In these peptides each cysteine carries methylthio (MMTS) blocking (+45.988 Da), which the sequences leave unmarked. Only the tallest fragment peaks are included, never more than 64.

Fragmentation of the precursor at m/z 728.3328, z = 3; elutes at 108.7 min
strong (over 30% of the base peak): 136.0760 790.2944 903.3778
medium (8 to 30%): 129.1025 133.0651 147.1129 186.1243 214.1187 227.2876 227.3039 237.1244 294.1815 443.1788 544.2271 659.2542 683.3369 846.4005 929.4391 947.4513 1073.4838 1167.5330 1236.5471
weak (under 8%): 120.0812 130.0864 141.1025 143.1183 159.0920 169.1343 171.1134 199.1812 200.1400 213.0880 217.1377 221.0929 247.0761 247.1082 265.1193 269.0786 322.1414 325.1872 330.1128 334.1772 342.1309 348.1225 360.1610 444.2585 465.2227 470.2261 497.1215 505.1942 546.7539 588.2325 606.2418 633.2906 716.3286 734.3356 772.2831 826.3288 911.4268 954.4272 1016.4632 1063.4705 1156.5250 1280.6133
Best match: NVKPDEYTYGLLMDTCFK, 99%
PTMs: only the fixed ones | Elemental formula: C97H147N21O30S3 | Theoretical neutral mass: 2181.9785 Da | Explained intensity: 84% | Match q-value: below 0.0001 | Neutral mass: 2181.977 Da | Order not shown by the fragments: N1-V2, K3-E6
Fragment matches:
120.0812 → immonium F
129.1025 → y1-H2O
130.0864 → y1-NH3
136.0760 → immonium Y
143.1183 → internal GL-CO
147.1129 → y1
171.1134 → internal GL
186.1243 → a2
213.0880 → internal PD
214.1187 → b2
221.0929 → internal YG
237.1244 → internal YT-CO
247.0761 → internal MD
247.1082 → internal YT-H2O
265.1193 → internal YT
294.1815 → y2
322.1414 → internal TYG
325.1872 → b3-NH3
330.1128 → internal MDT-H2O
334.1772 → internal YGL
342.1309 → internal PDE
348.1225 → internal MDT
360.1610 → internal LMD
443.1788 → y3
465.2227 → b8-H2O 2+
470.2261 → internal KPDE
497.1215 → internal MDTC
505.1942 → internal PDEY
544.2271 → y4
546.7539 → b9-H2O 2+
606.2418 → internal PDEYT
659.2542 → y5
683.3369 → b6
772.2831 → y6-H2O
790.2944 → y6
846.4005 → b7
903.3778 → y7
929.4391 → b8-H2O
947.4513 → b8
1016.4632 → y8
1073.4838 → y9
1167.5330 → b10
1236.5471 → y10
1280.6133 → b11

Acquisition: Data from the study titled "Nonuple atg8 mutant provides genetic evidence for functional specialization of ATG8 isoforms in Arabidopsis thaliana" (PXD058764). Species: Arabidopsis thaliana. Experimental condition: strain: Col-0; material: seedlings, 7-day-old; extract: streptavidin pull-down of biotinylated proteins, on-bead trypsin digest. The digest was prepared with trypsin. Instrument: Orbitrap Exploris 480; fragmentation: HCD.